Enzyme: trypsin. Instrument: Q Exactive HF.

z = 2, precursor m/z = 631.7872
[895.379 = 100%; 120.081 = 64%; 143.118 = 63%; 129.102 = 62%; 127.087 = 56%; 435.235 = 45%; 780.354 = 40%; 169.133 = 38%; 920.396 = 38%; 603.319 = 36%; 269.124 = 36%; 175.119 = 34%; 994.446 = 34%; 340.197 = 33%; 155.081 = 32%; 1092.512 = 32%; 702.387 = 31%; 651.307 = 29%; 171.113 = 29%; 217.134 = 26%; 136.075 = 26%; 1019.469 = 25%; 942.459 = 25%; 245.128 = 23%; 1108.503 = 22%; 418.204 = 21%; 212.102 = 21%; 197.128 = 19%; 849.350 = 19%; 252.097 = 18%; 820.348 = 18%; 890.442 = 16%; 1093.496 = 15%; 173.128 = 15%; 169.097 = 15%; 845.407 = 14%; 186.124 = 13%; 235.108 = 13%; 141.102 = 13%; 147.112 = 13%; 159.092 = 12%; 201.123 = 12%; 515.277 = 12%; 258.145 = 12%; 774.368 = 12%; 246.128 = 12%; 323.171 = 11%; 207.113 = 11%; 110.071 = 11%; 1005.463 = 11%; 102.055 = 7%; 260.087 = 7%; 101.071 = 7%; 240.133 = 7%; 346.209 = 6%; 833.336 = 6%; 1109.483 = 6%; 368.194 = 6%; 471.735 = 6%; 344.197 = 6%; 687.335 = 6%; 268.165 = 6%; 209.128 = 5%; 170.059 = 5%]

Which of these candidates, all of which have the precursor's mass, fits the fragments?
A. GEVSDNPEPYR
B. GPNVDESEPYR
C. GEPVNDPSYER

B fits best. The number of matched b and y ions is 2 for A, 9 for B and 2 for C.

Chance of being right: 99%
Ions assigned: 102.055 -> imm E, 127.087 -> a2, 136.075 -> imm Y, 155.081 -> b2, 175.119 -> y1, 252.097 -> b3-NH3, 269.124 -> b3, 340.197 -> a4, 368.194 -> b4, 418.204 -> y3-NH3, 435.235 -> y3, 651.307 -> y5, 780.354 -> y6, 895.379 -> y7, 994.446 -> y8
Probably mixed in: FPVAGSEDDAQK [z=2] - 147.112 -> y1, 245.128 -> b2, 344.197 -> b3, 346.209 -> y3, 920.396 -> y9, 1019.469 -> y10